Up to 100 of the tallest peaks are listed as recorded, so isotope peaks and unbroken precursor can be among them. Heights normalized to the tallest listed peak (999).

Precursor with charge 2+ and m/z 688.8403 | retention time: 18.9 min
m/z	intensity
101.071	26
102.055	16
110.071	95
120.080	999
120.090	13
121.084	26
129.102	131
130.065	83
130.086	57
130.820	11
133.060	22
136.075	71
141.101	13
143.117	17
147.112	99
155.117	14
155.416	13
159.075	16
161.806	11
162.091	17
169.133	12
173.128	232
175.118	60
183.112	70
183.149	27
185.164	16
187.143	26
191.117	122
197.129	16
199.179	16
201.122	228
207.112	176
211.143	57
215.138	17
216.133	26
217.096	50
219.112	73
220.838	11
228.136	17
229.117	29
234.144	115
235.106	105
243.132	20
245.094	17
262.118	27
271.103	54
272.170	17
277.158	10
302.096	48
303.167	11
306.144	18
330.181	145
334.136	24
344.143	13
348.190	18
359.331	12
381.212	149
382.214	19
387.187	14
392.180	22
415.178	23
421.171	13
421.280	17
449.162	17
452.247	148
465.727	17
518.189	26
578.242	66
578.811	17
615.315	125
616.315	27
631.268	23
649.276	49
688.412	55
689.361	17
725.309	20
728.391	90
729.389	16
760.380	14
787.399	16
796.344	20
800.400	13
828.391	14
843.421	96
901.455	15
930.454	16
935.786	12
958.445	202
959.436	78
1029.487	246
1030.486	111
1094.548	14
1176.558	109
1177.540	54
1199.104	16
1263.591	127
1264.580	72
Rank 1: ISFADDLYAFSK (very high)
PTMs: none
Elemental formula: C65H93N13O20
Calculated mass: 1375.6660 Da
Error: +0.0 ppm
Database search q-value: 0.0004
Protein's organism: Dictyostelium discoideum
Precursor neutral mass: 1375.666 Da
Order not fixed by the main ion series: none
Fragment annotation:
y1+	147.112
y2+	234.144
y3+	381.212
y4+	452.247
y5+	615.315
y6+	728.391
y7+	843.421
y8+	958.445
y9+	1029.487
y10+	1176.558
y11+	1263.591
b2+	201.122
b3+	348.190
b6+	649.276
y1-H2O+	129.102
y1-NH3+	130.086
y2-H2O+	216.133
b2-H2O+	183.112
b3-H2O+	330.181
b6-H2O+	631.268
a2+	173.128
internal FA-CO	191.117
internal SF-CO	207.112
internal SF-H2O	217.096
internal FA	219.112
internal DL	229.117
internal SF	235.106
internal ADD	302.096
internal SFA	306.144
internal FAD	334.136
internal DDL	344.143
internal DLY	392.180
internal ADDL	415.178
internal SFAD	421.171
internal FADD	449.162
F immonium	120.080
Y immonium	136.075
F immonium iso1	121.084
y3+ iso1	382.214
y5+ iso1	616.315
y6+ iso1	729.389
y9+ iso1	1030.486

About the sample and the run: Species in the dataset: Dictyostelium discoideum and Salmonella enterica subsp. enterica serovar Typhimurium str. 14028S. Conditions of this sample: fraction: gel slice 3. Enzyme: trypsin. Data were collected with HCD fragmentation on Q Exactive.